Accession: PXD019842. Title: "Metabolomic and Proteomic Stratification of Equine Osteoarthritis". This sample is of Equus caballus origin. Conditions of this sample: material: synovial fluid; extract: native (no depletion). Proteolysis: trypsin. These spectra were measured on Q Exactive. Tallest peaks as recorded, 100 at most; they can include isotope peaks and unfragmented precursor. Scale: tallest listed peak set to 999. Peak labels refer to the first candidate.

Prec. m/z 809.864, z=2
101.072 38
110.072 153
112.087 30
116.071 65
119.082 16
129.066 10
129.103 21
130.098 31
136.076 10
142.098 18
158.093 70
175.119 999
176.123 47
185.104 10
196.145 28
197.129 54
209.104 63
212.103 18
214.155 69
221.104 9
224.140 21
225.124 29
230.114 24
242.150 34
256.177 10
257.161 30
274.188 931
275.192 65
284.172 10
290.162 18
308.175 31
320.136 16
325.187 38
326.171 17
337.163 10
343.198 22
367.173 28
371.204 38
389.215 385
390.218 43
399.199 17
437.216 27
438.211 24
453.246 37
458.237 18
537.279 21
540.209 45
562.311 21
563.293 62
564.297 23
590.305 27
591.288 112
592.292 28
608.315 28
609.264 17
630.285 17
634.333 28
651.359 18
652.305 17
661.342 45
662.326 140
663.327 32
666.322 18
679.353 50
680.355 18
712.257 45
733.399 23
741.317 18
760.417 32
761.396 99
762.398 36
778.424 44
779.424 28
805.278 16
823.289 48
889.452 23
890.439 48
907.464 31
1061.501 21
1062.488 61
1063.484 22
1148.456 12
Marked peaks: 175.119 y1 | 274.188 y2 | 389.215 y3 | 540.209 y4 | 712.257 y6 | 1148.456 y10 | 242.150 b2 | 343.198 b3 | 608.315 b5 | 679.353 b6 | 778.424 b7 | 907.464 b8 | 158.093 y1-NH3 | 256.177 y2-H2O | 257.161 y2-NH3 | 371.204 y3-H2O | 823.289 y7-H2O | 224.140 b2-H2O | 225.124 b2-NH3 | 325.187 b3-H2O | 326.171 b3-NH3 | 453.246 b4-H2O | 590.305 b5-H2O | 591.288 b5-NH3 | 661.342 b6-H2O | 662.326 b6-NH3 | 760.417 b7-H2O | 761.396 b7-NH3 | 889.452 b8-H2O | 890.439 b8-NH3 | 1061.501 b10-H2O | 1062.488 b10-NH3 | 101.072 a1 | 214.155 a2 | 651.359 a6 | 209.104 internal HA | 212.103 internal TQ-H2O | 230.114 internal TQ | 308.175 internal HAV | 337.163 internal QHA | 367.173 internal TQH | 437.216 internal HAVE | 438.211 internal TQHA | 110.072 imm(H) | 112.087 imm(R-NH3) | 176.123 y1 isotope | 275.192 y2 isotope | 390.218 y3 isotope | 592.292 b5-NH3 isotope | 663.327 b6-NH3 isotope | 680.355 b6 isotope | 762.398 b7-NH3 isotope | 779.424 b7 isotope | 1063.484 b10-NH3 isotope
ID: QLTQHAVEGDC[Trioxidation]DVR
Posterior probability: 0.90
Calculated monoisotopic mass: 1617.7053 Da; Explained intensity: 87%; Bond coverage: 11 of 13; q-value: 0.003; Protein: Alpha-2-HS-glycoprotein (AHSG, A0A5F5Q0V8); Position in protein: 103-116; Species: Equus caballus; Measured neutral mass: 1617.713 Da; Order taken from the database: Q1-L2, G9-D10